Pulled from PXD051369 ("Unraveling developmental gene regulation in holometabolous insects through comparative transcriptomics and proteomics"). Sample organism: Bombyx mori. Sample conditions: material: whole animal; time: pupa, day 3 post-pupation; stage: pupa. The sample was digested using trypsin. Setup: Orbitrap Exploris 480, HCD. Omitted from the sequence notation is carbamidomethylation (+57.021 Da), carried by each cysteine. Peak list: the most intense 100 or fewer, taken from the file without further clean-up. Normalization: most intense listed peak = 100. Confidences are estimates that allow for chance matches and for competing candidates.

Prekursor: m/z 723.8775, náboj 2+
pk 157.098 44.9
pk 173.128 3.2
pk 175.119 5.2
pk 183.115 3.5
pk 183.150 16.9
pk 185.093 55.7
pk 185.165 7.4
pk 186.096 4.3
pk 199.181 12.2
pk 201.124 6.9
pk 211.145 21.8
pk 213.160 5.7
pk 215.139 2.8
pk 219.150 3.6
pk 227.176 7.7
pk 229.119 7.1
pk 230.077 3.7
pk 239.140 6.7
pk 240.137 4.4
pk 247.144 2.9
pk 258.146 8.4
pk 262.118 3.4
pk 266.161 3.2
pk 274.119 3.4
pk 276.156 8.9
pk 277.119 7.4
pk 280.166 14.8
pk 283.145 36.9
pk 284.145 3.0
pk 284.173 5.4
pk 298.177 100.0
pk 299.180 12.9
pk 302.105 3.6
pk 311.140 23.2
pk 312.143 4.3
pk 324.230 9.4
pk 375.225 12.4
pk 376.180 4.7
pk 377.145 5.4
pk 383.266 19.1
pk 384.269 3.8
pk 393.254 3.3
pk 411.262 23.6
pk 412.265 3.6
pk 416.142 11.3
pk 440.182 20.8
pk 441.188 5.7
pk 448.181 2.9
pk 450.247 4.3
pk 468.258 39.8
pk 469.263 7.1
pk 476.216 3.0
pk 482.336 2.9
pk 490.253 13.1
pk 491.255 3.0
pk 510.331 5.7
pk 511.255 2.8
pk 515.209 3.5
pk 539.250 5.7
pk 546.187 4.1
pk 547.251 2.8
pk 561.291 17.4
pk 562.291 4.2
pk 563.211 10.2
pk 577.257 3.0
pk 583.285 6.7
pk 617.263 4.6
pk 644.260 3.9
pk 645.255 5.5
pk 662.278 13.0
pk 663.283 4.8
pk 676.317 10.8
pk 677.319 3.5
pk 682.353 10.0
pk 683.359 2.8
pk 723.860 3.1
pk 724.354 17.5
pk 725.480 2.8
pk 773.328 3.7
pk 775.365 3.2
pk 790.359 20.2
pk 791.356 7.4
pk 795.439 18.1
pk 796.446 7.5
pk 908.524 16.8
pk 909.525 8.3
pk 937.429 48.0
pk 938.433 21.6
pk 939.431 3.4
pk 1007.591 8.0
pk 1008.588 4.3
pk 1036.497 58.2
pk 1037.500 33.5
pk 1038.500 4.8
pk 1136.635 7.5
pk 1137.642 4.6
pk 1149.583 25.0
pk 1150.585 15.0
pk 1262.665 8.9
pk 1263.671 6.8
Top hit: SPLVIFNDADVEK [near certain, 99%]
PTMs: none | Elemental formula: C65H103N15O22 | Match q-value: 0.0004 | From protein: Aldehyde dehydrogenase domain-containing protein (A0A8R2M0F4) | Residues: 261-273 | Protein's organism: Bombyx mori | Precursor neutral mass: 1445.740 Da | Stretches of unproven order: S1-P2, V4-I5, E12-K13
Labelled peaks: 157.10 a2 | 185.09 b2 | 186.10 b2+i | 258.15 y2-H2O | 276.16 y2 | 280.17 b3-H2O | 298.18 b3 | 299.18 b3+i | 375.23 y3 | 377.15 internal FND | 416.14 internal NDAD | 448.18 internal FNDA | 482.34 a5 | 490.25 y4 | 491.26 y4+i | 510.33 b5 | 561.29 y5 | 562.29 y5+i | 676.32 y6 | 677.32 y6+i | 773.33 y7-NH3 | 790.36 y7 | 791.36 y7+i | 937.43 y8 | 938.43 y8+i | 939.43 y8+2i | 1149.58 y10 | 1150.59 y10+i | 1262.67 y11 | 1263.67 y11+i